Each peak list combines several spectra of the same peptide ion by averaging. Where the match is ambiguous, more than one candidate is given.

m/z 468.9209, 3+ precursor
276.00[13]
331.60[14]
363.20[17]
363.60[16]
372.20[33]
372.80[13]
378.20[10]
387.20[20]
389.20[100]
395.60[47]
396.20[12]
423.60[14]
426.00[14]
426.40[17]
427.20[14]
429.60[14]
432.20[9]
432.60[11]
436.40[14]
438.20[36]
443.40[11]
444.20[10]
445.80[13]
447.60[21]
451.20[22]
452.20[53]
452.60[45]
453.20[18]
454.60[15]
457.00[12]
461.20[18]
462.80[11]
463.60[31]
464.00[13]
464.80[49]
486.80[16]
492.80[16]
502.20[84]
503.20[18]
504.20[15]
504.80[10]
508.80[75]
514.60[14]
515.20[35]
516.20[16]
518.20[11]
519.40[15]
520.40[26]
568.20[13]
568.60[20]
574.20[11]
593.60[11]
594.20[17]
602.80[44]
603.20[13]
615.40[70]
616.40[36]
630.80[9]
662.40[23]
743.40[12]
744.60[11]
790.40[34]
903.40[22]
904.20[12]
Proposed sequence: SLDQAFQILNQK
ID confidence: 99%
Formula: C62H101N17O20
Bond coverage: 6 of 11
Protein match: Glycerophosphocholine cholinephosphodiesterase ENPP6 (enpp6, Q5BKW7)
Position in protein: 210-221
Taxon: Danio rerio
Marked peaks:
| m/z | ion |
|---|---|
| 331.60 | b6(2+) |
| 372.20 | y6(2+) |
| 389.20 | y3 |
| 395.60 | b7(2+) |
| 445.80 | y7(2+) |
| 452.20 | b8(2+) |
| 502.20 | y4 |
| 503.20 | y4 13C |
| 508.80 | b9(2+) |
| 515.20 | b5 |
| 516.20 | b5 13C |
| 602.80 | y10(2+) |
| 615.40 | y5 |
| 616.40 | y5 13C |
| 662.40 | b6 |
| 743.40 | y6 |
| 790.40 | b7 |
| 903.40 | b8 |

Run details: The sample was taken from Danio rerio. The data were collected using CID fragmentation. Fragments were measured at unit resolution, so match them within 0.5 m/z.